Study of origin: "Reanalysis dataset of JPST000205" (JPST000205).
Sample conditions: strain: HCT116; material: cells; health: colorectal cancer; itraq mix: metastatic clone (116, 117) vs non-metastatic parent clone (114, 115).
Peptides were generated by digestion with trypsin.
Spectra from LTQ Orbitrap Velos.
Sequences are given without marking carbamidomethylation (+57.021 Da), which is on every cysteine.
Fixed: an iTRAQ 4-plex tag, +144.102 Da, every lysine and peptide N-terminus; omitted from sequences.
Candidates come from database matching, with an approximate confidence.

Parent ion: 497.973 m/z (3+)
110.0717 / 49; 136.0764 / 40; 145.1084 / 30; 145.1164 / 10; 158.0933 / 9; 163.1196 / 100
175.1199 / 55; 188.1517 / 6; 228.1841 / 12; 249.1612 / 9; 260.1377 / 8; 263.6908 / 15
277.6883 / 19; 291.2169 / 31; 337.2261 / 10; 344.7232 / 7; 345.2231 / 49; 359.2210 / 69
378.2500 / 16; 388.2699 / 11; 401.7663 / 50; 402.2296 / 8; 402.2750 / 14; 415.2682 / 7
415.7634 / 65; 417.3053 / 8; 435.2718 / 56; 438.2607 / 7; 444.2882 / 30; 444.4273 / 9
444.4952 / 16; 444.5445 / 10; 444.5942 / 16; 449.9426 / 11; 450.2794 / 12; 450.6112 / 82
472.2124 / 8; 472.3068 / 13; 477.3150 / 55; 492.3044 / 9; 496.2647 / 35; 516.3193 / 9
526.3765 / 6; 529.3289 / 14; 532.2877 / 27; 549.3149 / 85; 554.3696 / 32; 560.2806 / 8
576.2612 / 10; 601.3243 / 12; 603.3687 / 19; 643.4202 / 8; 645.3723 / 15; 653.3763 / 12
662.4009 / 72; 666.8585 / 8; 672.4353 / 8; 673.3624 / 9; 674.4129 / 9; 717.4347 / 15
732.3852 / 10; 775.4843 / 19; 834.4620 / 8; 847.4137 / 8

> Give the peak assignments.
y1 +K: 291.22
y2 +S: 378.25
y3 +G: 435.27
y4 +N: 549.31
y5 +L: 662.40
y6 +I: 775.48
b1 +K: 417.31
b2 +H: 554.37
b2++: 277.69
b3 +Y: 717.43
b3++: 359.22
b4++ +I: 415.76
b5++ +L: 472.31
b6++ +N: 529.33
y4-NH3: 532.29
y5-NH3: 645.37
a2: 526.38
prec-NH3+++: 492.30
imm(H): 110.07
imm(Y): 136.08
whole tag: 145.11

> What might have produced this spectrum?
1) KHYILNGSK | 0.99